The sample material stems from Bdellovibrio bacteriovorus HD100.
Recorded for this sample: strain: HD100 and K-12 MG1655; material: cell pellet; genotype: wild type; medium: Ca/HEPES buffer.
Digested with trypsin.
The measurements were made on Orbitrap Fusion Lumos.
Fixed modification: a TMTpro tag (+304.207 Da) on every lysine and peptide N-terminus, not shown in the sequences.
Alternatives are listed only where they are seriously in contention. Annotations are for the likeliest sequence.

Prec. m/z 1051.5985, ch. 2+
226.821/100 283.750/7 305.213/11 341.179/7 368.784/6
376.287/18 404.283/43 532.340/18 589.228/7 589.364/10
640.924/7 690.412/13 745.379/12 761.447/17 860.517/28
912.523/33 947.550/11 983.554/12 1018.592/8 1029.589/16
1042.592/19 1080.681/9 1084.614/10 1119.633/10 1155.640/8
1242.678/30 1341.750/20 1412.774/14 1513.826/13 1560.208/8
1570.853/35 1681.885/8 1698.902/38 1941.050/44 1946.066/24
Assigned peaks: y9 = 912.523, y10 = 983.554, y11 = 1084.614, y12 = 1155.640, y13 = 1242.678, y14 = 1341.750, y15 = 1412.774, y16 = 1513.826, y17 = 1570.853, y18 = 1698.902, b1 = 404.283, b2 = 532.340, b3 = 589.364, b4 = 690.412, b5 = 761.447, b6 = 860.517, b7 = 947.550, b8 = 1018.592, b9 = 1119.633, y18-NH3 = 1681.885, a1 = 376.287, precursor-H2O 2+ = 1042.592, internal ATAP = 341.179, cleaved tag = 305.213
Top candidate: VQGTAVSATAPTAAGQVLR - very strong, 99%
Formula: C84[13C]7H157N25[15N]2O29
Calculated monoisotopic mass: 2101.1816 Da
Mass error: +0.4 ppm
Matched intensity: 65%
Cleavages seen: 10 of 18
Source protein: Cell wall surface anchor family protein (Bd2582, Q6MK32)
Protein positions: 850-868
Taxon: Bdellovibrio bacteriovorus
Order taken from the database: P11-R19